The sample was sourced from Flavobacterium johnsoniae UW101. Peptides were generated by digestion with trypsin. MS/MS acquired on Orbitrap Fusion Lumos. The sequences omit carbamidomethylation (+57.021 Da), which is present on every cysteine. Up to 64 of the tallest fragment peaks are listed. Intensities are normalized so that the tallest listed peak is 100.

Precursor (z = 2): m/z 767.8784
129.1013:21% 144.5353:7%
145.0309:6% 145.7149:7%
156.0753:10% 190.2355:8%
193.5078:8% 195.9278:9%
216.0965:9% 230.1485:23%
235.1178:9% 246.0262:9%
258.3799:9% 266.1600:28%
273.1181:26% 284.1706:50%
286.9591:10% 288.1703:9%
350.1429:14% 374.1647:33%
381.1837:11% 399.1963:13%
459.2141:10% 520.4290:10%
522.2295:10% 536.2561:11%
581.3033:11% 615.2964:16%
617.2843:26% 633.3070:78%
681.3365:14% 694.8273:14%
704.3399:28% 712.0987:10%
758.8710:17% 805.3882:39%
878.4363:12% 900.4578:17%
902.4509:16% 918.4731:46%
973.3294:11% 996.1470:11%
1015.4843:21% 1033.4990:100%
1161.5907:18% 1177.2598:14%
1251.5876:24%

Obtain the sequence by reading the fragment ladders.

Converting the precursor at m/z 767.8784 (2+) to neutral mass gives 1533.742 Da.

y series, reading in from the C-terminus, initial value water plus a proton (19.018):
y2 284.1706: +265.1528 = a gap that fits H + K (order open)
y3 399.1963: +115.0257 = D
y4 536.2561: +137.0598 = H
y5 633.3070: +97.0509 = P
y6 704.3399: +71.0329 = A
y7 805.3882: +101.0483 = T
y8 918.4731: +113.0849 = L/I
y9 1033.4990: +115.0259 = a mass that would fit D
y10 1161.5907: +128.0917 = K
The whole peptide (MH+) lies 373.16 above the last y ion, matching a gap (residues unknown)

Start at 1.007 (a proton) and follow the b series from the N-terminus:
b? 273.1181: +272.1108 = a gap (residues unknown)
b? 374.1647: +101.0466 = T
b? 617.2843: +243.1196 = a gap that fits D + K, or G + W, or R + S (order open)
b? 902.4509: +285.1666 = a gap that fits V + W (order open)
b? 1251.5876: +349.1367 = a gap that fits W + Y (order open)
The gap from the last b ion to the whole peptide (MH+, less water) is 265.15, which corresponds to a gap that fits H + K (order open)

These singly charged ions give only part of the sequence: [272.1108]TK[115.0259]LTAPHD[265.1528]. Each L may be isoleucine.

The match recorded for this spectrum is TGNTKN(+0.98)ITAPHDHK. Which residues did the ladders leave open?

272.1108: TGN, 272.112 by calculation
115.0259: N(+0.98), 115.027 by calculation
265.1528: HK, 265.154 by calculation
The whole peptide comes to 1533.754 Da, against 1533.742 measured.

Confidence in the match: very strong
Assigned peaks: 129.1013 = y1-H2O | 216.0965 = internal NT | 230.1485 = internal TK | 235.1178 = internal PH | 266.1600 = y2-H2O | 273.1181 = b3 | 284.1706 = y2 | 350.1429 = internal PHD | 374.1647 = b4 | 381.1837 = y3-H2O | 399.1963 = y3 | 459.2141 = internal NTKN(+0.98) | 536.2561 = y4 | 581.3033 = y10²⁺ | 615.2964 = y5-H2O | 617.2843 = b6 | 633.3070 = y5 | 694.8273 = b13²⁺ | 704.3399 = y6 | 758.8710 = p-H2O²⁺ | 805.3882 = y7 | 900.4578 = y8-H2O | 902.4509 = b9 | 918.4731 = y8 | 1015.4843 = y9-H2O | 1033.4990 = y9 | 1161.5907 = y10 | 1251.5876 = b12